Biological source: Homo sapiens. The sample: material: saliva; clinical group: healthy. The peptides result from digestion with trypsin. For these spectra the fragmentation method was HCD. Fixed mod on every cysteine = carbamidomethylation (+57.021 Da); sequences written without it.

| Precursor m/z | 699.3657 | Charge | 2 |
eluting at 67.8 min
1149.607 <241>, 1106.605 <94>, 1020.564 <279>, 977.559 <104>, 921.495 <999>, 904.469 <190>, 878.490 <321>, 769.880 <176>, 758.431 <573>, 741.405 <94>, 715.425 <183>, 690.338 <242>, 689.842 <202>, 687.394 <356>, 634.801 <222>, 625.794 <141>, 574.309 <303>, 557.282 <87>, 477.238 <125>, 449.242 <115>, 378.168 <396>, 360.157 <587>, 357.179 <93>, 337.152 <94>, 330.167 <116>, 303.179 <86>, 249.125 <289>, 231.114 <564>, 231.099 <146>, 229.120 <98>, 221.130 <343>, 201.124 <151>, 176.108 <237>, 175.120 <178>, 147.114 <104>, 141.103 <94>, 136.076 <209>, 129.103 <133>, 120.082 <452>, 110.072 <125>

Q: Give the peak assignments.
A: 120.082 = imm. F, 136.076 = imm. Y, 175.120 = y1, 201.124 = internal-EV-CO, 221.130 = a2, 229.120 = internal-EV, 231.099 = internal-TE, 231.114 = b2-H2O, 249.125 = b2, 303.179 = y2, 330.167 = internal-TEV, 360.157 = b3-H2O, 378.168 = b3, 449.242 = a4, 477.238 = b4, 557.282 = y4-NH3, 574.309 = y4, 687.394 = y5, 741.405 = y6-NH3, 758.431 = y6, 904.469 = y7-NH3, 921.495 = y7, 1020.564 = y8, 1149.607 = y9

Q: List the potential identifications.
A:
1. FTEVYAINR(cit)QR: 0.90
2. FTEVYAINRQ(deam)R: 0.05
The peaks do not settle the modification site.

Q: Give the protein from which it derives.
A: Periplakin (PPL, O60437), residues 846 to 856.

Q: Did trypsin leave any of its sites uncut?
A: The peptide contains none.

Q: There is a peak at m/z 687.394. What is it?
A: The annotation at m/z 687.394 is y5, which stands for the last 5 residues (INRQR), charge 1+.